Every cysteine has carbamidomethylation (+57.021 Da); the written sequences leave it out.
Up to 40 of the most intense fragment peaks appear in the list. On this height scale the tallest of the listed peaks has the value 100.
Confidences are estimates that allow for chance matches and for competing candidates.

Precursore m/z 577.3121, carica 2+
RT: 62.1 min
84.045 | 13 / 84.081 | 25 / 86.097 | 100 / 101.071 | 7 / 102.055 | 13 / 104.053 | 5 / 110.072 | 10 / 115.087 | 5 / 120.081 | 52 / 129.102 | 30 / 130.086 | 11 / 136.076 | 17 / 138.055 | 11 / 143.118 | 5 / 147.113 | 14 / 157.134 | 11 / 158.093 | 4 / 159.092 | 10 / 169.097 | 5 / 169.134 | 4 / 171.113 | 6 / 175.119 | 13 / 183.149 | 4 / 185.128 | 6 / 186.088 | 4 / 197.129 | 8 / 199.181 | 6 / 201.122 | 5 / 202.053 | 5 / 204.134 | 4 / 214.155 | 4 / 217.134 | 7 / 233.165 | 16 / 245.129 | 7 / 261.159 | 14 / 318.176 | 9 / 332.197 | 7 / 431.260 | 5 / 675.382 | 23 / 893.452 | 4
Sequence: LFAM[Oxidation]PFIGGGK
Estimated confidence: high
Calculated mass: 1152.6002 Da | Precursor error: +8.2 ppm | Explained intensity: 68% | Backbone bonds with an ion: 8 of 10 | Neutral mass: 1152.610 Da | Order not fixed by the main ion series: L1-F2, P5-F6
Explained peaks: y(1)+ = 147.11 | y(2)+ = 204.13 | y(4)+ = 318.18 | y(5)+ = 431.26 | y(7)+ = 675.38 | b(2)+ = 261.16 | b(3)+ = 332.20 | b(8)+ = 893.45 | y(1)-H2O+ = 129.10 | y(1)-NH3+ = 130.09 | a(2)+ = 233.17 | IG-CO internal = 143.12 | IG internal = 171.11 | PF-CO internal = 217.13 | PF internal = 245.13 | immonium K-NH3 = 84.08 | immonium L/I = 86.10 | immonium M = 104.05 | immonium F = 120.08

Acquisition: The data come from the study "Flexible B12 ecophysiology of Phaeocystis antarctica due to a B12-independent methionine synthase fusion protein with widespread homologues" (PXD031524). The sample analysed here came from Phaeocystis antarctica. The proteins underwent trypsin digestion. Note that the instrument was Q Exactive.